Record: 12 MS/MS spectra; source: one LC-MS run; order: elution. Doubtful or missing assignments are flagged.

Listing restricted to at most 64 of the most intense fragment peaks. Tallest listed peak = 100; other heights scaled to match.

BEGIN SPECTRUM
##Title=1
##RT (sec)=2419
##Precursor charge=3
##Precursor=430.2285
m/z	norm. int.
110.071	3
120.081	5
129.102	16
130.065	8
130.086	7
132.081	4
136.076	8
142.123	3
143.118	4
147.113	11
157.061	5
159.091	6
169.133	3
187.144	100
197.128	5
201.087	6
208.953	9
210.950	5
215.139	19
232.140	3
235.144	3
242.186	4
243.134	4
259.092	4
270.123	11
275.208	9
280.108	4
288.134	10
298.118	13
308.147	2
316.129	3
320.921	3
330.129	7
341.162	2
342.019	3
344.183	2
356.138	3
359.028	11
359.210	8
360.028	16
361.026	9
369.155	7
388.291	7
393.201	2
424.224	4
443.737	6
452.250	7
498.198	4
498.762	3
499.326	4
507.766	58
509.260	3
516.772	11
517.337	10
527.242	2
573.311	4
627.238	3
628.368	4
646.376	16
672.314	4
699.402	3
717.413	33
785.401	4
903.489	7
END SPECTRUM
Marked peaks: 507.766 y8-H2O^2; 717.413 y6; 646.376 y5; 129.102 y1-H2O; 147.113 y1; 516.772 y8^2; 517.337 y4; 275.208 y2; 359.210 y6^2; 452.250 y7^2; 130.086 y1-NH3; 388.291 y3; 330.129 internal AEE; 903.489 y7; 159.091 immonium W; 443.737 y7-NH3^2; 628.368 y5-H2O; 424.224 parent-H2O^3; 573.311 y9^2; 499.326 y4-H2O; 699.402 y6-H2O
Proposed sequence: [Acetyl]-TIEWAEEIKK (confidence 0.90)

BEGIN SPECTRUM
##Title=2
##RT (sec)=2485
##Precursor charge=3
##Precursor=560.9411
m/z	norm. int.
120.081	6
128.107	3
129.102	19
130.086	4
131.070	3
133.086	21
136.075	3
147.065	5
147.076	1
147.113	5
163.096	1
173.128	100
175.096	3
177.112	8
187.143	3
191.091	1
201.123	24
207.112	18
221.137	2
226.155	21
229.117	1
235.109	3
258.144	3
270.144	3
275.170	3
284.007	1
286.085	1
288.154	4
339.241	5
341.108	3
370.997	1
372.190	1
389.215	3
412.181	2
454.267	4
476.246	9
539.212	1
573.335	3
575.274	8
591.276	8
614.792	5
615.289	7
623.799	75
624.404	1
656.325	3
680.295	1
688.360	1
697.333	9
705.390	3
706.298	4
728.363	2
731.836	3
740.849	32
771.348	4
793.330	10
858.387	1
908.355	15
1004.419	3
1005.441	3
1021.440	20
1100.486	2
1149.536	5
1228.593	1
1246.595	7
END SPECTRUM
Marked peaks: 173.128 a2; 623.799 y11^2; 740.849 y13^2; 201.123 b2; 226.155 internal PK; 1021.440 y9; 129.102 y1-H2O; 207.112 internal SF-CO; 908.355 y8; 793.330 y7; 476.246 y4; 697.333 y12^2; 591.276 y5; 575.274 y10^2; 615.289 y11-NH3^2; 1246.595 y11; 120.081 immonium F; 614.792 y11-H2O^2; 339.241 internal PKL; 1149.536 y10; 147.113 y1; 454.267 internal PKLD; 130.086 y1-NH3; 706.298 y6; 288.154 b3; 731.836 y13-H2O^2; 275.170 y2; 656.325 internal PKLDSD; 258.144 y2-NH3; 235.109 internal SF; 389.215 y3; 270.144 b3-H2O; 1004.419 y9-NH3; 372.190 y3-NH3; 1228.593 y11-H2O; 229.117 internal LD
Proposed sequence: SLSFPKLDSDDSNQK (confidence 0.99)

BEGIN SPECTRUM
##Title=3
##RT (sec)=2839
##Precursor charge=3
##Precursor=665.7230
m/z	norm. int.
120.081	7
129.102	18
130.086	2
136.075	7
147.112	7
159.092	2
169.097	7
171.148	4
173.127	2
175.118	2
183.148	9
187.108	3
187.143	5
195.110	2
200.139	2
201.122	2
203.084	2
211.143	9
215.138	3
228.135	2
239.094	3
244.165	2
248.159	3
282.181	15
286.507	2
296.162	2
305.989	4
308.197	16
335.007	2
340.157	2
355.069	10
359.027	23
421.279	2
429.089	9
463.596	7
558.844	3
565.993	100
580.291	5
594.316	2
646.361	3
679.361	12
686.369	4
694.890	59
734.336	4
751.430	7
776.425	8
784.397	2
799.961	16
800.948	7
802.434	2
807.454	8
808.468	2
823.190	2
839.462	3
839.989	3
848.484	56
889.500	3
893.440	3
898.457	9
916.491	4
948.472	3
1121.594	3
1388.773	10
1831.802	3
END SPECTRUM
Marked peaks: 565.993 y16^3; 694.890 y13^2; 848.484 y16^2; 129.102 y1-H2O; 308.197 internal LPP; 799.961 y15^2; 282.181 b3-H2O; 1388.773 y13; 169.097 b2-H2O; 120.081 immonium F; 147.112 y1; 751.430 y14^2; 646.361 y12^2; 187.108 b2; 421.279 internal LPPI; 130.086 y1-NH3; 244.165 y2
Proposed sequence: VSLPPIPAVSN[Deamidated]IKSLSFPK (confidence 0.90)

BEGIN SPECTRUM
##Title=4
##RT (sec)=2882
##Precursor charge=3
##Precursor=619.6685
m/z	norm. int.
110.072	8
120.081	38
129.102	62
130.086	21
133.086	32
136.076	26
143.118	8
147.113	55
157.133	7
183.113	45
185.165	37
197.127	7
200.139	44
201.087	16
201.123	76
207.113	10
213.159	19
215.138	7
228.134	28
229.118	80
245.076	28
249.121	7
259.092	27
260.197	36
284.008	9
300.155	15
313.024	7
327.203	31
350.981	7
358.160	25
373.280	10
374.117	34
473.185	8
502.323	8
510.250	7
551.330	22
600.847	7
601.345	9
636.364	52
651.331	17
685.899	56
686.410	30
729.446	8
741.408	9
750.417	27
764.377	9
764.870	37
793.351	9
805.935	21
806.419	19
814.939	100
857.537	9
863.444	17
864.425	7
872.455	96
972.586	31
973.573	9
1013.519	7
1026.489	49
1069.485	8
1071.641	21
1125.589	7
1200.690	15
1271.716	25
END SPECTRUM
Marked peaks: 814.939 y14^2; 872.455 y15^2; 229.118 b2; 201.123 a2; 129.102 y1-H2O; 685.899 y12^2; 147.113 y1; 636.364 y11^2; 200.139 internal NI-CO; 260.197 y2; 374.117 internal DQ[Deamidated]E; 972.586 y8; 245.076 internal DQ[Deamidated]; 228.134 internal NI; 750.417 y13^2; 259.092 internal Q[Deamidated]E; 1271.716 y11; 358.160 b3; 805.935 y14-H2O^2; 130.086 y1-NH3; 1071.641 y9; 806.419 y14-NH3^2; 863.444 y15-H2O^2; 201.087 internal AE; 1200.690 y10; 300.155 internal EVA; 373.280 y3; 857.537 y7; 741.408 y13-H2O^2; 601.345 y10^2 M+1; 473.185 internal DQ[Deamidated]EV; 729.446 y6; 502.323 y4; 600.847 y10^2
Proposed sequence: LDQ[Deamidated]EVAEVDKNIELLK (confidence 0.99)

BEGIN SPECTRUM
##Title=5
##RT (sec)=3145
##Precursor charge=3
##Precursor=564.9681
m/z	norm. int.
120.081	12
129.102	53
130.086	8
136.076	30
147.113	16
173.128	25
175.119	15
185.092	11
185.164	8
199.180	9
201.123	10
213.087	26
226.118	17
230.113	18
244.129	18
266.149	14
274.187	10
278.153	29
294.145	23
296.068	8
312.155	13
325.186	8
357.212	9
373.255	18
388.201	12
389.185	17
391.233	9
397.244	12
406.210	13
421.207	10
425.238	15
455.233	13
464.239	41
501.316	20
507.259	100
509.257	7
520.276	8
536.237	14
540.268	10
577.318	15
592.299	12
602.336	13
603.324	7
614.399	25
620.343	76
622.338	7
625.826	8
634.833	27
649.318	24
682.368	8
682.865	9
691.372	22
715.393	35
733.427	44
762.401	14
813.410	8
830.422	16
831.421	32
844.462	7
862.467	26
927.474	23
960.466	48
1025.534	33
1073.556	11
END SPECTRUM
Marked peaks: 507.259 y4; 620.343 y5; 129.102 y1-H2O; 960.466 b8; 733.427 y6; 1025.534 y8; 831.421 b7; 136.076 immonium Y; 278.153 y2; 634.833 y10^2; 213.087 b2; 862.467 y7; 173.128 internal TV-CO; 294.145 b3-H2O; 691.372 y11^2; 244.129 internal DK; 230.113 internal TQ; 389.185 y3-NH3; 147.113 y1; 425.238 b4; 577.318 y9^2; 536.237 internal DKYE; 406.210 y3; 602.336 y5-H2O; 312.155 b3; 397.244 a4; 388.201 y3-H2O; 185.092 a2; 1073.556 b9; 201.123 internal TV; 540.268 b5; 421.207 internal KYE; 357.212 internal LDK; 682.865 y11-NH3^2; 625.826 y10-H2O^2; 682.368 y11-H2O^2; 813.410 b7-H2O; 520.276 internal LDKY; 130.086 y1-NH3; 844.462 y7-H2O
Proposed sequence: [Gln->pyro-Glu]-QTVLDKYELLTQMK (confidence 0.99)

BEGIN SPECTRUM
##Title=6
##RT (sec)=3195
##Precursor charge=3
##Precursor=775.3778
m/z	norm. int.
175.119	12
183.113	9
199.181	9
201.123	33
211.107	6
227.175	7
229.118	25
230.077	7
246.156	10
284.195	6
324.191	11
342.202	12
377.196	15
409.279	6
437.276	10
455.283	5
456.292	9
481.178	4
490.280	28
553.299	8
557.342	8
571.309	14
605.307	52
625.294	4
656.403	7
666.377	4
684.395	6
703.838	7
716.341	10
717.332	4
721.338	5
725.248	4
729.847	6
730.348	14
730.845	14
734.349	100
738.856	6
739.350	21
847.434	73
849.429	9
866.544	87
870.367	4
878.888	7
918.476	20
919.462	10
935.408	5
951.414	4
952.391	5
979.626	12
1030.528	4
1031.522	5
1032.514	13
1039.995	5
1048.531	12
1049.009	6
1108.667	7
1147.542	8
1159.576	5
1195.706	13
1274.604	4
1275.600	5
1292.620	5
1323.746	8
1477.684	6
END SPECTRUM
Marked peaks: 734.349 y6; 847.434 y7; 605.307 y5; 201.123 a2; 490.280 y4; 229.118 b2; 739.350 b13^2; 918.476 y8; 377.196 y3; 730.845 b13-H2O^2 M+1; 730.348 b13-H2O^2; 1032.514 y9; 342.202 b3; 1048.531 b9; 175.119 y1; 324.191 b3-H2O; 437.276 b4-H2O; 716.341 y6-H2O; 246.156 y2; 199.181 internal LL-CO; 1147.542 y10; 878.888 y15^2; 227.175 internal LL; 230.077 internal ND; 703.838 b12^2; 1477.684 b13; 211.107 b2-H2O; 1039.995 b18^2; 1292.620 b11; 1159.576 b10-H2O; 1031.522 b9-NH3; 455.283 b4; 1275.600 b11-H2O M+1; 1030.528 b9-H2O; 481.178 internal HNND; 1274.604 b11-H2O; 717.332 y6-NH3; 870.367 y15-NH3^2
Proposed sequence: EVLLLHNNDQ[Deamidated]DNALEDLMAR (confidence 0.55); or EVLLLHN[Deamidated]NDQDNALEDLMAR (confidence 0.25); or EVLLLHNN[Deamidated]DQDNALEDLMAR (confidence 0.20)

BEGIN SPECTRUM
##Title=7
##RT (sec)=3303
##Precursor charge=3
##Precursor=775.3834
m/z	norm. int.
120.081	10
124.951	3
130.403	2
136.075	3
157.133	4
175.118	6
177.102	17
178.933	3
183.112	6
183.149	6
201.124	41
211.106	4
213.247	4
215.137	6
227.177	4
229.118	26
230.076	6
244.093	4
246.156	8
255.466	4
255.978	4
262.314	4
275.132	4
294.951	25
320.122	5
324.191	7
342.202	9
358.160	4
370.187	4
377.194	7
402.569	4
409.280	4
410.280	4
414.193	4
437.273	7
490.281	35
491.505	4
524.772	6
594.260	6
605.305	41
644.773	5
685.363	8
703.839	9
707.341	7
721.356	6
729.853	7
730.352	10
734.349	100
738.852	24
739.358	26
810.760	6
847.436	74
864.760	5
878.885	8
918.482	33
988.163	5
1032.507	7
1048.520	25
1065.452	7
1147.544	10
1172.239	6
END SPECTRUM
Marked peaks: 734.349 y6; 847.436 y7; 201.124 a2; 605.305 y5; 490.281 y4; 918.482 y8; 229.118 b2; 739.358 b13^2 M+1; 738.852 b13^2; 1147.544 y10; 730.352 b13-NH3^2; 342.202 b3; 246.156 y2; 437.273 b4-H2O; 729.853 b13-H2O^2; 1032.507 y9; 377.194 y3; 324.191 b3-H2O; 524.772 b9^2; 175.118 y1; 230.076 internal ND; 211.106 b2-H2O; 358.160 internal LED; 244.093 internal DQ; 227.177 internal LL
Proposed sequence: EVLLLHNNDQDNALEDLMAR selected as M+1 (confidence 0.80); or EVLLLHNNDQ[Deamidated]DNALEDLMAR (confidence 0.05)

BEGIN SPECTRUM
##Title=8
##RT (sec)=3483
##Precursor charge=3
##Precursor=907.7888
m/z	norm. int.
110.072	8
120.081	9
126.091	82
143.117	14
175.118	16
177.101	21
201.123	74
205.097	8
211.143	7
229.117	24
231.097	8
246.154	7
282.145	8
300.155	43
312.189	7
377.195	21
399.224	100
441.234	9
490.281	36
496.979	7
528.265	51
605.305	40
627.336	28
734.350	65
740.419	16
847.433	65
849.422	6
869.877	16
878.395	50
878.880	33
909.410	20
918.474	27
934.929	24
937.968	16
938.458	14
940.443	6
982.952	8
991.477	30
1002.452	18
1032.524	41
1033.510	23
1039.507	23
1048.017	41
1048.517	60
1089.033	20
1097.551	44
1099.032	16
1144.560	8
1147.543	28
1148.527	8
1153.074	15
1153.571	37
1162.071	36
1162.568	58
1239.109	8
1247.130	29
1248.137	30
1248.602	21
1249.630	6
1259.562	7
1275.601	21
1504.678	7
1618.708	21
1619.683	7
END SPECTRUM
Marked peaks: 399.224 b3; 126.091 immonium K(ac)-NH3; 201.123 a2; 734.350 y6; 847.433 y7; 1048.517 y18^2 M+1; 1162.568 y20^2 M+1; 528.265 b4; 878.395 y15^2; 1097.551 y19^2; 300.155 internal K[Acetyl]E; 1048.017 y18^2; 1032.524 y9; 605.305 y5; 1153.571 y20-NH3^2; 490.281 y4; 1162.071 y20^2; 991.477 y17^2; 1247.130 y21^2; 1147.543 y10; 627.336 b5; 918.474 y8; 229.117 b2; 934.929 y16^2; 1039.507 y18-NH3^2; 377.195 y3; 1275.601 y11; 1618.708 y14; 1089.033 y19-NH3^2; 937.968 b16^2; 869.877 y15-NH3^2; 175.118 y1; 740.419 b6; 1153.074 y20-H2O^2; 143.117 immonium K(ac); 282.145 internal K[Acetyl]E-H2O; 110.072 immonium H; 982.952 y17-NH3^2; 246.154 y2; 1504.678 y13
Proposed sequence: DIK[Acetyl]EVLLLHNNDQDNALEDLMAR (confidence 0.60); or [Acetyl]-DIKEVLLLHNNDQDNALEDLMAR (confidence 0.35)

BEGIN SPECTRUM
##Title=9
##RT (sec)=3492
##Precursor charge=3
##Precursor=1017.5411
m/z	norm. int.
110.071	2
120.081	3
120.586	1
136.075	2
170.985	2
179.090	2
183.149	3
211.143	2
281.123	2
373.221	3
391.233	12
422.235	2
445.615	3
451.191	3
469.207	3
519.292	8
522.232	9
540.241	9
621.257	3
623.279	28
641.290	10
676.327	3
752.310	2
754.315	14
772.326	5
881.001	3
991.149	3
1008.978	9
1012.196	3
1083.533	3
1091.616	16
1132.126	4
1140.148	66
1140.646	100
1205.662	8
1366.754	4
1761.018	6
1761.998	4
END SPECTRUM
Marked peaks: 1140.646 y21^2 M+1; 1140.148 y21^2; 623.279 b6-H2O; 1091.616 y20^2; 754.315 b7-H2O; 641.290 b6; 540.241 b5; 522.232 b5-H2O; 519.292 internal PPPIN; 1205.662 y22^2; 1761.018 y16; 772.326 b7; 1366.754 y12; 469.207 b4; 451.191 b4-H2O; 373.221 y3; 881.001 y16^2; 183.149 internal PI-CO; 281.123 b2; 211.143 internal PI; 110.071 immonium H
Proposed sequence: [Acetyl]-THSTATMPPPINPILASLQHNSILTPTR (confidence 0.90)

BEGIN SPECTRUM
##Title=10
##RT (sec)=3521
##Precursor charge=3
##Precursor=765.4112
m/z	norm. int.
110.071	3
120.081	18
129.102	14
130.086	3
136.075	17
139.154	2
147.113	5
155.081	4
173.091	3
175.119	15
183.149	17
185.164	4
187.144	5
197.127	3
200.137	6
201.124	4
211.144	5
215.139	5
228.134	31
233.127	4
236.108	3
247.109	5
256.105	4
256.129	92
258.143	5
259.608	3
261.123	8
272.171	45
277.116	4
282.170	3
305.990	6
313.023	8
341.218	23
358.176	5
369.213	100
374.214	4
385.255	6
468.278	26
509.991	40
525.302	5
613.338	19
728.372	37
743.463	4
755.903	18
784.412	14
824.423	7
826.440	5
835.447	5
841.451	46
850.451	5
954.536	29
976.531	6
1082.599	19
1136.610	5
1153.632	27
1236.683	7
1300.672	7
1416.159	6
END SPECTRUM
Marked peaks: 369.213 internal TGPI; 256.129 internal TGP; 841.451 y7; 272.171 y2; 728.372 y6; 954.536 y8; 1153.632 y10; 613.338 y5; 1082.599 y9; 175.119 y1; 824.423 y7-NH3; 385.255 y3; 1136.610 y10-NH3; 258.143 internal VGT
Proposed sequence: [Carbamyl]-N[Deamidated]ILVGTTGPIMAQLLDNNLPR (confidence 0.90)

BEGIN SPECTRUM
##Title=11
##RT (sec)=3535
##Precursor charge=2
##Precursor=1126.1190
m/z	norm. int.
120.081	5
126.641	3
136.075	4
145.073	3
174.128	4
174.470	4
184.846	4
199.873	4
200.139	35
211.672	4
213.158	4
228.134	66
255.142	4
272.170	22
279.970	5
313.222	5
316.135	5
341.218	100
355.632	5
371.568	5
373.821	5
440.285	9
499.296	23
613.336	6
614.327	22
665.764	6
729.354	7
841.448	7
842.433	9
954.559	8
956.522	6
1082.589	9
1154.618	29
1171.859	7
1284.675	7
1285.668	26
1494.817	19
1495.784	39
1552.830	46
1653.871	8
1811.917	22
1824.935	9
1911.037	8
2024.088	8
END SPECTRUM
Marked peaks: 341.218 b3; 228.134 b2; 1552.830 y14; 1495.784 y13; 200.139 a2; 1154.618 y10; 1285.668 y11; 499.296 y4; 1811.917 y17; 272.170 y2; 614.327 y5; 440.285 b4; 842.433 y7; 1911.037 y18; 1653.871 y15; 2024.088 y19; 729.354 y6; 313.222 a3; 255.142 y2-NH3; 213.158 internal LV
Proposed sequence: NILVGTTGPIMAQLLDN[Deamidated]NLPR (confidence 0.90)

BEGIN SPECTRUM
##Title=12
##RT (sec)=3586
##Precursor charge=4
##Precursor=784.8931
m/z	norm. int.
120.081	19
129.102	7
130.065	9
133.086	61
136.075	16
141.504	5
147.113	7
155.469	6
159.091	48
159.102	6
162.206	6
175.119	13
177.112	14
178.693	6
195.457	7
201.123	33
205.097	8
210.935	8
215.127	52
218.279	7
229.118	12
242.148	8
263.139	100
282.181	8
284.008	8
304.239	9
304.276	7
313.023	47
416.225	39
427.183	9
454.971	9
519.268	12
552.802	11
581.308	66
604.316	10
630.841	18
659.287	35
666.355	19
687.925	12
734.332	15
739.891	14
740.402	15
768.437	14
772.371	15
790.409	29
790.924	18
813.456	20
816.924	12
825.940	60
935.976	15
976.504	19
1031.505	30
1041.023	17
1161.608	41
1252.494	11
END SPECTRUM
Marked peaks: 581.308 y12^2; 825.940 y17^2; 159.091 immonium W; 1161.608 y12; 416.225 y4; 659.287 b6; 201.123 a2; 1031.505 y20-H2O^2; 790.409 y16^2; 813.456 y8; 976.504 y19^2; 120.081 immonium F; 666.355 y14^2; 630.841 y13^2; 772.371 b7; 739.891 y15^2; 175.119 y1; 816.924 y17-H2O^2; 229.118 b2; 552.802 y11^2; 242.148 internal QL
Proposed sequence: DLTEEAIGGAVQDWATFAVGPGHGVQLPSGR selected as M+1 (confidence 0.85)

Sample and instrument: Derived from Homo sapiens. Proteins were subjected to digestion with trypsin. MS/MS fragmentation: HCD.